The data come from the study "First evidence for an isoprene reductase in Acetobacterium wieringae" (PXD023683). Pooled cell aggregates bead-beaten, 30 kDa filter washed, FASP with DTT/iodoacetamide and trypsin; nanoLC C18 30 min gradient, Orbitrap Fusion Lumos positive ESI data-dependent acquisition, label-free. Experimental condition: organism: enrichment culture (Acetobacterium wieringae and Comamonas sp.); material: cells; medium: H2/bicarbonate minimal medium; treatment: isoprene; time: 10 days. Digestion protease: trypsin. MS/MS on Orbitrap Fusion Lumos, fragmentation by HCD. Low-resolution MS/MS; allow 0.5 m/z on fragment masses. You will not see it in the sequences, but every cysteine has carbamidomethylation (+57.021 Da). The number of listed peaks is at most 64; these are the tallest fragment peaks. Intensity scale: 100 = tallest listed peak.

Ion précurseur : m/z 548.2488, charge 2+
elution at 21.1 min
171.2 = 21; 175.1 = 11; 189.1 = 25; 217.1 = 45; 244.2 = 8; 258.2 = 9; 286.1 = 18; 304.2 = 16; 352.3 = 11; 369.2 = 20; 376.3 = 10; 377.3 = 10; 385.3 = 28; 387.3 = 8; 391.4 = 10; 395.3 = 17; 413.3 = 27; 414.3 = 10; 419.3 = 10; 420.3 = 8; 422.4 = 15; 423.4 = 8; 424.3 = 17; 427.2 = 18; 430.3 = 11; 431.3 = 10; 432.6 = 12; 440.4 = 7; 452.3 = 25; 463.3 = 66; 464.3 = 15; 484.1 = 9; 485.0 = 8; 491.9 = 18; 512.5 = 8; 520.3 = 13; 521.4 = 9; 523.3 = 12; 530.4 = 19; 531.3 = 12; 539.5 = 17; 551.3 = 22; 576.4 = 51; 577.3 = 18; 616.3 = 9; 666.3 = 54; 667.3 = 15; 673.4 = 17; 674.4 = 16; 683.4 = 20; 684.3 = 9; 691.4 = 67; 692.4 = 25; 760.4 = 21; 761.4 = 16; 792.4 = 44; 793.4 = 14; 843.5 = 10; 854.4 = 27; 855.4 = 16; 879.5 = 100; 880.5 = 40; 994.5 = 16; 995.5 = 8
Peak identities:
- y1, 175.1
- y3, 376.3
- y4, 463.3
- y5, 576.4
- y6, 691.4
- y7, 792.4
- y8, 879.5
- y8++, 440.4
- y9, 994.5
- b2, 217.1
- b3, 304.2
- b5, 520.3
- y2-H2O, 244.2
- y6-H2O, 673.4
- b3-H2O, 286.1
- b4-H2O, 387.3
- a2, 189.1
- a4, 377.3
- precursor-H2O++, 539.5
- y4 M+1, 464.3
- y5 M+1, 577.3
- y6 M+1, 692.4
- y7 M+1, 793.4
- y8 M+1, 880.5
- y9 M+1, 995.5
Sequence: TDSTDISNSR
Estimated probability: 0.99
Formula: C41H70N14O21
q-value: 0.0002